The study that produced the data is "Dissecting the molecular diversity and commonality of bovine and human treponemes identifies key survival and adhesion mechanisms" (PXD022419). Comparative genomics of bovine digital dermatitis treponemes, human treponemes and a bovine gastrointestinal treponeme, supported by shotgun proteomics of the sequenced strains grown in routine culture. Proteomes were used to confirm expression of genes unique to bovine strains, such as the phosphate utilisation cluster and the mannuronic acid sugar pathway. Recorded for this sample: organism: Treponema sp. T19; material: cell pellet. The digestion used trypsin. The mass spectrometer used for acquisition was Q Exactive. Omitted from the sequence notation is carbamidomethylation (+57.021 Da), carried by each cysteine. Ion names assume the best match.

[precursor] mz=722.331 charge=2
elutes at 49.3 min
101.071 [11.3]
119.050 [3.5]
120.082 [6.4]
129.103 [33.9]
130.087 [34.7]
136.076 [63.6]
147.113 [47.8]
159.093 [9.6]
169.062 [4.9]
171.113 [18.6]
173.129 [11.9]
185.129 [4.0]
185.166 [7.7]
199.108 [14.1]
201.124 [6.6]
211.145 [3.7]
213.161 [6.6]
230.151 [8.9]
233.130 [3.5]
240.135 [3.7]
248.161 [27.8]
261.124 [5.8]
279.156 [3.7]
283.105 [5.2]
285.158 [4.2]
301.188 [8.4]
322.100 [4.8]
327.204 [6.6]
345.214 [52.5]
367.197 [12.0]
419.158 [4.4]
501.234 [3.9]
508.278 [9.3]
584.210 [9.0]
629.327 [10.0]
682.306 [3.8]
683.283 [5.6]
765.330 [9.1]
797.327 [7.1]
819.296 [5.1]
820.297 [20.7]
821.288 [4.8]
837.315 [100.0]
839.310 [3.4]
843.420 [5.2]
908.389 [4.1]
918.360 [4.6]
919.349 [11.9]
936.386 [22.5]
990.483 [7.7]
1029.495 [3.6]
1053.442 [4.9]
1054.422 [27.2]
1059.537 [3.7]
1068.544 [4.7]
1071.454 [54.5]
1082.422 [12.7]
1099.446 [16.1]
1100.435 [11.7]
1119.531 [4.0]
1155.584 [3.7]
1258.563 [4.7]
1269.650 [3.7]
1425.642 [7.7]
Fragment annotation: 101.07 a1, 129.10 y1-H2O, 130.09 y1-NH3, 136.08 Imm-Y, 147.11 y1, 159.09 Imm-W, 169.06 b2-NH3, 171.11 internal PT-CO, 199.11 internal PT, 230.15 y2-H2O, 233.13 internal YP-CO, 248.16 y2, 261.12 internal YP, 283.11 b3-H2O, 327.20 y3-H2O, 345.21 y3, 508.28 y4, 584.21 b5-NH3, 683.28 b6-NH3, 819.30 b7-H2O, 820.30 b7-NH3, 837.32 b7, 843.42 y7, 908.39 a8, 919.35 b8-NH3, 936.39 b8, 1029.50 y8, 1071.45 a9, 1082.42 b9-NH3, 1099.45 b9, 1258.56 y10
Top candidate: QGDNWVDVYPTK + a sodium ion in place of a proton (+21.982 Da) (site open) (fairly high, 90%)
Protein match: Flagellar filament outer layer protein FlaA (HMPREF9195_00014, A0AA87NNU0)